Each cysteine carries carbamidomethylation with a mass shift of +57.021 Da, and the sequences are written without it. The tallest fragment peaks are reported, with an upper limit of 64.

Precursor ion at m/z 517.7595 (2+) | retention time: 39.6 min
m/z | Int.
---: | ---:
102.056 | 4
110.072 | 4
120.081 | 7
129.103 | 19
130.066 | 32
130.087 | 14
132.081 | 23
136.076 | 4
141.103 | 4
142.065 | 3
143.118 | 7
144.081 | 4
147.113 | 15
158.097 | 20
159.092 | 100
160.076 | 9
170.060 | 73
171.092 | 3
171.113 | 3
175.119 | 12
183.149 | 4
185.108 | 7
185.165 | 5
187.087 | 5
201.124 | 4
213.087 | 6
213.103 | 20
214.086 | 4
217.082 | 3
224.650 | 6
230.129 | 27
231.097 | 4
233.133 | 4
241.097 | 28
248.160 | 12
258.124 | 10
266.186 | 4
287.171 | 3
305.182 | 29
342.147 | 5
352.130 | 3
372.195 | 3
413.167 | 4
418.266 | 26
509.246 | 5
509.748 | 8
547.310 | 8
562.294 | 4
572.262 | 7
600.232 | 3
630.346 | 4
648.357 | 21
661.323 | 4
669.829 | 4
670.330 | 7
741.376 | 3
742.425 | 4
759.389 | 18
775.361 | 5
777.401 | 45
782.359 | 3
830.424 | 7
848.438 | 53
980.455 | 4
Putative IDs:
* WAETELGTK, 99%
Modified residues: none | Monoisotopic mass: 1033.5080 Da | Precursor mass error: -3.5 ppm | Intensity explained: 55% | Bond coverage: 8 of 8 | Neutral mass: 1033.504 Da
Peak labels: y1 +K (147.11); y2 +T (248.16); y3 +G (305.18); y4 +L (418.27); y5 +E (547.31); y6 +T (648.36); y7 +E (777.40); y8 +A (848.44); b2 +WA (258.12); y1-18 (129.10); y1-17 (130.09); y3-18 (287.17); y4-17^2+ (201.12); y6-18 (630.35); y7-18 (759.39); y8-18 (830.42); a2 (230.13); parent-17^2+ (509.25); internal LG-28 (143.12); internal LG (171.11); internal ET-18 (213.09); internal ET (231.10); imm. E (102.06); imm. W (159.09)

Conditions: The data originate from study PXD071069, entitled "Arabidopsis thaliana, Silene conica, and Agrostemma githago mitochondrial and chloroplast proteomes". Sample details: organism: Arabidopsis thaliana; strain: Col-0; material: purified chloroplasts from rosette leaves; time: about 9 weeks after sowing; medium: potting mix, short day (10 h light); extract: PreOmics iST lysis, S-trap tryptic digest. Digestion protease: trypsin. Recorded with HCD fragmentation (instrument: Q Exactive HF).